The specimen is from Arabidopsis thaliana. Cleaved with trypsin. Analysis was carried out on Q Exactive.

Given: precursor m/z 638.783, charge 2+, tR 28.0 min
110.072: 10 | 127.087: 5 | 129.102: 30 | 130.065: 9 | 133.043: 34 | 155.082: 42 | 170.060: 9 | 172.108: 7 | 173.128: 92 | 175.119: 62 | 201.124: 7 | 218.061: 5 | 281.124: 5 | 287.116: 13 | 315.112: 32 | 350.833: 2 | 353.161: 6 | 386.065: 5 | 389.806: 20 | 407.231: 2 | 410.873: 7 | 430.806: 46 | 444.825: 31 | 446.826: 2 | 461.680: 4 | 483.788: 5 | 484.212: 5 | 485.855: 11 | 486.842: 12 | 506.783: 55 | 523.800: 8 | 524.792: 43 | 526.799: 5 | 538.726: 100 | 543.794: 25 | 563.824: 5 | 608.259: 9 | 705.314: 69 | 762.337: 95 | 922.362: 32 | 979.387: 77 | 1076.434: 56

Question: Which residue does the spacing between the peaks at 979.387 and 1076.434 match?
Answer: Spacing 97.047 -> proline (P), residue mass 97.053.

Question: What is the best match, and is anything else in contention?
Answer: {"SLPGC[Carbamidomethyl]GPGSSSDR": "very high"}

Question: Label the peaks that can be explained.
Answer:
- 175.119: y1
- 608.259: y6
- 705.314: y7
- 353.161: y7++
- 762.337: y8
- 922.362: y9
- 461.680: y9++
- 979.387: y10
- 1076.434: y11
- 538.726: y11++
- 201.124: b2
- 173.128: a2
- 127.087: PG-CO internal
- 155.082: PG internal
- 315.112: PGC[Carbamidomethyl] internal
- 133.043: immonium C(cam)

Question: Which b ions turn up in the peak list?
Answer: b2.

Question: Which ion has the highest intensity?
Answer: m/z 538.726 represents y11++, namely the last 11 residues (PGCGPGSSSDR), charge 2+.